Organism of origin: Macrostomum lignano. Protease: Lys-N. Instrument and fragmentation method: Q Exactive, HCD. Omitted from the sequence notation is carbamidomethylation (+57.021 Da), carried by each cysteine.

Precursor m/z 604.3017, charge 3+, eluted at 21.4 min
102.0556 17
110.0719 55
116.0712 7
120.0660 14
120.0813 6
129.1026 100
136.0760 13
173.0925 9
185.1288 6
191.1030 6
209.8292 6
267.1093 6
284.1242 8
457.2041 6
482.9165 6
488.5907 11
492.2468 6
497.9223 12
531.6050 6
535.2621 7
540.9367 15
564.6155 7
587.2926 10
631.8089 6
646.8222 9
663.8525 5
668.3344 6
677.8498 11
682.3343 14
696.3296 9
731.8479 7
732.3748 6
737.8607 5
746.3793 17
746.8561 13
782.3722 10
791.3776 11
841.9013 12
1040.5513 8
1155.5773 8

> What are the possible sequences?
KTSMAHDGLSRGLHEAT
Est. probability: 99%

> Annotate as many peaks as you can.
110.0719 is imm. H | 102.0556 is y1-H2O | 746.3793 is b14(2+) | 682.3343 is y13(2+) | 120.0660 is y1 | 841.9013 is y16(2+) | 791.3776 is y15(2+) | 677.8498 is b13(2+) | 782.3722 is y15-H2O(2+) | 646.8222 is y12(2+) | 173.0925 is y2-H2O | 1040.5513 is y10 | 1155.5773 is y11 | 267.1093 is int. HE | 191.1030 is y2 | 457.2041 is y4 | 737.8607 is b14-NH3(2+)

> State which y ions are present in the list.
y1, y2, y4, y10, y11, y12, y13, y15 and y16.

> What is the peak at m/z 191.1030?
Assignment for m/z 191.1030: y2, i.e. the last 2 residues (AT), charge 1+.

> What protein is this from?
40S ribosomal protein S12 (BOX15_Mlig006428g1, A0A267FMV0), residues 41 to 57; it is shared, with other genes numbering 3.